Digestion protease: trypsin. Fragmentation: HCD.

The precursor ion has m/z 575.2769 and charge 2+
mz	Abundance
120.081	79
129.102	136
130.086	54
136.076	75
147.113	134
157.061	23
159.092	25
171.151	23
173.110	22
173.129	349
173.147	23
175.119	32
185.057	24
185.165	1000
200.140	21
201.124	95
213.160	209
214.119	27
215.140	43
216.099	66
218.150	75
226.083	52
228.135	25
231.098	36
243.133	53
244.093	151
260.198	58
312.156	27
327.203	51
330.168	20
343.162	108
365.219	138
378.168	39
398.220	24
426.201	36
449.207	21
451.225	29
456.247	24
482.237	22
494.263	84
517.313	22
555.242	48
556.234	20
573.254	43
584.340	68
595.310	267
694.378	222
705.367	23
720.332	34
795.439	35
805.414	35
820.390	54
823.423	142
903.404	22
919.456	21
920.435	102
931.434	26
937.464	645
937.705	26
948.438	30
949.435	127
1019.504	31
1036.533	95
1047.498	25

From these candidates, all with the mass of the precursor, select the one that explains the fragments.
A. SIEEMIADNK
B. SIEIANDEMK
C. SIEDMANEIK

The answer is SIEDMANEIK, option C.

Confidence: 99%
Matched peaks: 147.11 y1 | 260.20 y2 | 705.37 y6 | 820.39 y7 | 949.44 y8 | 201.12 b2 | 330.17 b3 | 129.10 y1-18 | 130.09 y1-17 | 931.43 y8-18 | 312.16 b3-18 | 173.13 a2